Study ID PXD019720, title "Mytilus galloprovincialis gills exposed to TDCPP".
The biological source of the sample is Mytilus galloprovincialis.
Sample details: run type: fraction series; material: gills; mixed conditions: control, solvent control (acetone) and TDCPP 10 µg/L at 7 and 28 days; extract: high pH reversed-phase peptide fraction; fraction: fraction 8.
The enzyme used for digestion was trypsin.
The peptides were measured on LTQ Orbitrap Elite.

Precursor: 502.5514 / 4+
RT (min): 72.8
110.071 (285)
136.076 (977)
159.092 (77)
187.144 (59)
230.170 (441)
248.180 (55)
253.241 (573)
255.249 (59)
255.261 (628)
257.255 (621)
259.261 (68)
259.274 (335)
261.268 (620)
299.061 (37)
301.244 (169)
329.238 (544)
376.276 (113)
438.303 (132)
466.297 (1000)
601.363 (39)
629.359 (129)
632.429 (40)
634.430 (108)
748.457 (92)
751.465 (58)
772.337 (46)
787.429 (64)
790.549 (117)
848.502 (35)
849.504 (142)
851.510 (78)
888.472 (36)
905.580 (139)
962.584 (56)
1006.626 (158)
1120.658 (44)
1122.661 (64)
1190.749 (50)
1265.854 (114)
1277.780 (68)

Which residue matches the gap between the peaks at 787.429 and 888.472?
Subtraction gives 101.043, which matches the residue mass of threonine (T) (101.048).

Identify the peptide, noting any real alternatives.
(tmt)-VHYTGTLTN(deam)GK(tmt)K(tmt) - 99%

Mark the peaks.
y(1) = 376.276 | y(3) = 790.549 | y(4) = 905.580 | y(5) = 1006.626 | y(8) = 1277.780 | b(1) = 329.238 | b(2) = 466.297 | b(3) = 629.359 | b(5) = 787.429 | b(6) = 888.472 | a(1) = 301.244 | a(2) = 438.303 | a(3) = 601.363 | immonium H = 110.071 | immonium Y = 136.076 | cleaved tag = 230.170

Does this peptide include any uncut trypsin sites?
1 (after K11).

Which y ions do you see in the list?
y1, y3, y4, y5 and y8.

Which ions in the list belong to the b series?
b1, b2, b3, b5 and b6.